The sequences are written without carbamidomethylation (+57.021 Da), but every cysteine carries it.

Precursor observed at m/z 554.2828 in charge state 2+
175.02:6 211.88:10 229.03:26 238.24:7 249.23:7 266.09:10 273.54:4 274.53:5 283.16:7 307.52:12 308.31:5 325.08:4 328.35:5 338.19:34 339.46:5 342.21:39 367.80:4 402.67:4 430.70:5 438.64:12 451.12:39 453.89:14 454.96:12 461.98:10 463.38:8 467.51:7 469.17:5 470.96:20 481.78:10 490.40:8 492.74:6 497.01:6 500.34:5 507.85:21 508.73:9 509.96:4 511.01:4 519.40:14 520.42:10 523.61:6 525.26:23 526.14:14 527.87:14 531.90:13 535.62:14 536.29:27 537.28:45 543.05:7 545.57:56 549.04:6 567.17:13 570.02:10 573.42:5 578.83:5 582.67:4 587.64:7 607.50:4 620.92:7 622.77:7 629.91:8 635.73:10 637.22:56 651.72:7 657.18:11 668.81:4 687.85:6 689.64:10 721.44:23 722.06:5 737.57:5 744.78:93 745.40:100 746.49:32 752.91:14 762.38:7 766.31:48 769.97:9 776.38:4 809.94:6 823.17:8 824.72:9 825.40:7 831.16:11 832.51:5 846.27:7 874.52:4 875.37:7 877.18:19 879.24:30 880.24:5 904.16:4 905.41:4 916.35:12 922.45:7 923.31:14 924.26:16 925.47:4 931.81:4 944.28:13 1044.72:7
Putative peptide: NNLEWLYR (0.99)
PTMs: none
Precursor mass error: +0.1 ppm
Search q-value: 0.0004
Organism: Trichococcus patagoniensis
Neutral mass: 1106.551 Da
Peak annotations: 175.02 = y1 +R; 338.19 = y2 +Y; 451.12 = y3 +L; 637.22 = y4 +W; 766.31 = y5 +E; 879.24 = y6 +L; 229.03 = b2 +NN; 342.21 = b3 +L; 470.96 = b4 +E; 657.18 = b5 +W; 211.88 = b2-NH3; 325.08 = b3-NH3; 916.35 = b7-NH3; 545.57 = precursor-H2O++; 880.24 = y6 iso1

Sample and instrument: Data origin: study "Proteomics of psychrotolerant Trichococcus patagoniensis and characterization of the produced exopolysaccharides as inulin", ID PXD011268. The sample originates from Trichococcus patagoniensis. Digested with trypsin. How were the spectra acquired? On LTQ Orbitrap, using CID. Low-resolution MS/MS; allow 0.5 m/z on fragment masses.